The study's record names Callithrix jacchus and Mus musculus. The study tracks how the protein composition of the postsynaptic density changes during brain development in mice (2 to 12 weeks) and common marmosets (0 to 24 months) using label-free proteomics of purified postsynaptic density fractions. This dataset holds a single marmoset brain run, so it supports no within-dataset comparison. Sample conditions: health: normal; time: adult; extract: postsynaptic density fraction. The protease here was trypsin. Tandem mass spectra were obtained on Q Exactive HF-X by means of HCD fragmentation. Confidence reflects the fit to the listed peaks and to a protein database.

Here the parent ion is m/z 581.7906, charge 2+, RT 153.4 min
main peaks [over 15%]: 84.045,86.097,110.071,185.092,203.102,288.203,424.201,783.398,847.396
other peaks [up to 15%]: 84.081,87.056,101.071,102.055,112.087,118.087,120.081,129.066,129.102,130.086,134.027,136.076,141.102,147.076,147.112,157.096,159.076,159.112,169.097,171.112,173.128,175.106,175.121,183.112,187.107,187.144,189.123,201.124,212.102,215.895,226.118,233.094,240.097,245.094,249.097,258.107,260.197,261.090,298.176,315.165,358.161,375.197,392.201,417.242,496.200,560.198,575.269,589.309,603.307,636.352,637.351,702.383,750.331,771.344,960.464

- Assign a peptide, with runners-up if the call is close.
  TTLPM[+15.9949]EADIR [high]

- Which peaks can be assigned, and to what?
  * 175.121 = y_1
* 288.203 = y_2
* 603.307 = y_5
* 847.396 = y_7
* 424.201 = y_7++
* 203.102 = b_2
* 783.398 = y_7-CH4SO
* 392.201 = y_7-CH4SO++
* 185.092 = b_2-H2O
* 298.176 = b_3-H2O
* 175.106 = a_2
* 245.094 = int PM[+15.9949]
* 560.198 = int PM[+15.9949]EAD
* 84.045 = imm(E-H2O)
* 86.097 = imm(L/I)
* 102.055 = imm(E)
* 112.087 = imm(R-NH3)